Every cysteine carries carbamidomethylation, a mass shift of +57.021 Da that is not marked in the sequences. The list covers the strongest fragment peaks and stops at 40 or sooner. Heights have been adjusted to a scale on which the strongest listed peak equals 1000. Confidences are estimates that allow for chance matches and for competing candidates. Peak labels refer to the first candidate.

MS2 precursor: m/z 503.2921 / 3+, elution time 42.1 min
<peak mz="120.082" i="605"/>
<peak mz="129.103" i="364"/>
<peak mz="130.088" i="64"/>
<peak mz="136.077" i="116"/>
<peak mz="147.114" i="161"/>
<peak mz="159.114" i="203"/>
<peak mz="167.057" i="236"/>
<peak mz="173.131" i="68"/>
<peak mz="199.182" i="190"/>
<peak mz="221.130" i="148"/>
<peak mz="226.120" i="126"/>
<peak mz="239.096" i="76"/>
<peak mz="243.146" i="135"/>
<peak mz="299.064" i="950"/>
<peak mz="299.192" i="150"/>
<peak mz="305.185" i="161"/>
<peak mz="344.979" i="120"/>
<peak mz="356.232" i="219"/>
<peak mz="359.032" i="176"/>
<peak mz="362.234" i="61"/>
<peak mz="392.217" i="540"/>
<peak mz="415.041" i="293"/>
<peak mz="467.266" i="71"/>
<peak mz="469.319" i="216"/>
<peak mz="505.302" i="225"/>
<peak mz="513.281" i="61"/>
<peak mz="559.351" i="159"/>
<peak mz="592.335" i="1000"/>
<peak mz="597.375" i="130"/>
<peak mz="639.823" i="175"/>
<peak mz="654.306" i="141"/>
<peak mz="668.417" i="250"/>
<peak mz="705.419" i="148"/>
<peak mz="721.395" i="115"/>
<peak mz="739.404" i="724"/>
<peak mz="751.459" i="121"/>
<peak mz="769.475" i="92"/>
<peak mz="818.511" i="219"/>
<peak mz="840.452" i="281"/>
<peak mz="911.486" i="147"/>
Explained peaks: 147.114 y1 +K, 305.185 y3 +GT, 392.217 y4 +S, 505.302 y5 +I, 592.335 y6 +S, 739.404 y7 +F, 840.452 y8 +T, 911.486 y9 +A, 243.146 b2 +NK, 356.232 b3 +I, 469.319 b4 +I, 597.375 b5 +Q, 299.192 b5(2+), 668.417 b6 +A, 129.103 y1-H2O, 130.088 y1-NH3, 721.395 y7-H2O, 226.120 b2-NH3, 751.459 b7-H2O, 120.082 Imm-F
Suggested sequence: NKIIQATFSISGTK
Probability: 99%
Modifications: none
Elemental formula: C67H114N18O21
Error: +9.2 ppm
Matched intensity: 61%
Protein's organism: Homo sapiens
Measured neutral mass: 1506.854 Da
Order not fixed by the main ion series: N1-K2, G12-T13

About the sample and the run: Source species: Homo sapiens. Protein digestion was performed with trypsin. How were the ions fragmented? By HCD.